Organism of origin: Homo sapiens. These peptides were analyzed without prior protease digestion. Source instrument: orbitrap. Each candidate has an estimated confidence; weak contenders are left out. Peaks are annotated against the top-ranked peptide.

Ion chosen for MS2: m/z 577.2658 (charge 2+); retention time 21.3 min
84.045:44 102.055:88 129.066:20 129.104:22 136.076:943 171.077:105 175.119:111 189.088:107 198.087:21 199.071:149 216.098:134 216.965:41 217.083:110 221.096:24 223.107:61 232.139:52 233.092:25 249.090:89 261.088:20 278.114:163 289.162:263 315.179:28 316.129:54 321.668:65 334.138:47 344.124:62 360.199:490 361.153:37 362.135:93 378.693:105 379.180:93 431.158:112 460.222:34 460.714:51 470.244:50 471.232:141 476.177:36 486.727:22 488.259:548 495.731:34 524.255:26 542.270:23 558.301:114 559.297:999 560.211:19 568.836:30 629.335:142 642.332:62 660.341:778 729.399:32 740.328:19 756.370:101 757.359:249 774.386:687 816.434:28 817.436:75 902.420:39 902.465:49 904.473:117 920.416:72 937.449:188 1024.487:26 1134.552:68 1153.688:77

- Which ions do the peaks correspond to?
  175.12 → y1
232.14 → y2
289.16 → y3
360.20 → y4
488.26 → y5
559.30 → y6
660.34 → y7
774.39 → y8
937.45 → y9
1024.49 → y10
217.08 → b2
471.23 → y5-NH3
542.27 → y6-NH3
642.33 → y7-H2O
321.67 → y7-H2O(2+)
756.37 → y8-H2O
757.36 → y8-NH3
378.69 → y8-H2O(2+)
379.18 → y8-NH3(2+)
920.42 → y9-NH3
460.22 → y9-H2O(2+)
460.71 → y9-NH3(2+)
199.07 → b2-H2O
362.14 → b3-H2O
476.18 → b4-H2O
102.06 → a1
189.09 → a2
129.07 → internal-AG
198.09 → internal-NT-H2O
216.10 → internal-NT
278.11 → internal-YN
84.05 → immonium E-H2O
136.08 → immonium Y

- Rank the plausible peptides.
  ESYNTAQAGGR
Confidence in the match: firm

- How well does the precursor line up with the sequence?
  Error in ppm: +0.9 (calculated m/z 577.2653).

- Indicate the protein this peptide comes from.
  RING finger and CHY zinc finger domain-containing protein 1 (RCHY1, Q96PM5), residues 244 to 254.

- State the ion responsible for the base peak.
  At m/z 559.297 the ion is y6, which denotes the last 6 residues (AQAGGR), charge 1+.